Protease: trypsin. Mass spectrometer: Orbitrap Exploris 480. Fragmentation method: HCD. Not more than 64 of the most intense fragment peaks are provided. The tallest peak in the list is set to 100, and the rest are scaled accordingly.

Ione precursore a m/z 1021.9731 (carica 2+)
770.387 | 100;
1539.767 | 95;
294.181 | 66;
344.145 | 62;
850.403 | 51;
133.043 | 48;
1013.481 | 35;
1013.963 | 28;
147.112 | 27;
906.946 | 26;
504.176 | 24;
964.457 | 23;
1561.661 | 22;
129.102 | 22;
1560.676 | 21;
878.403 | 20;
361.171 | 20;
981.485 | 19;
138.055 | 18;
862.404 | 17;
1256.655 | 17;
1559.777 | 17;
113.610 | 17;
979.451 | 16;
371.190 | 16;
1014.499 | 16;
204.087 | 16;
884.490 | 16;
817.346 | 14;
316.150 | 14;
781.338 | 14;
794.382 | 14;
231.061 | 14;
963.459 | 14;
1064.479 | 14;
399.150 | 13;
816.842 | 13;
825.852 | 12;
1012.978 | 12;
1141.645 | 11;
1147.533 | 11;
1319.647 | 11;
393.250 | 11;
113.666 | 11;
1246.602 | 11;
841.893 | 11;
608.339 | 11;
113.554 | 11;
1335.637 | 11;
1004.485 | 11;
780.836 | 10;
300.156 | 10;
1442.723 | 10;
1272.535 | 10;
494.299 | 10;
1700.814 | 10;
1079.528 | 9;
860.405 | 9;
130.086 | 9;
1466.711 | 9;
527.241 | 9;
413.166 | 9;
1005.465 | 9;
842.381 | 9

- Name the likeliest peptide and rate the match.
  DDIC(cam)PGEDKELYNTVFK - confident, 99%

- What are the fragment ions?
  147.112: y1
294.181: y2
393.250: y3
494.299: y4
608.339: y5
884.490: y7
1256.655: y10
1442.723: y12
1539.767: y13
770.387: y13^2+
850.403: y14^2+
906.946: y15^2+
964.457: y16^2+
231.061: b2
344.145: b3
504.176: b4
1272.535: b11
825.852: b14^2+
129.102: y1-H2O
130.086: y1-NH3
841.893: y14-NH3^2+
816.842: b14-H2O^2+
316.150: a3
399.150: PGED internal
527.241: PGEDK internal
133.043: Imm-C(cam)
817.346: b14-H2O^2+ iso1

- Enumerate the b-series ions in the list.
  b2, b3, b4, b11 and b14.

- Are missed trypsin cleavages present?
  Count: 1. Location: after K9.

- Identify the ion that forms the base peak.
  m/z 770.387 represents y13^2+, namely the last 13 residues (PGEDKELYNTVFK), charge 2+.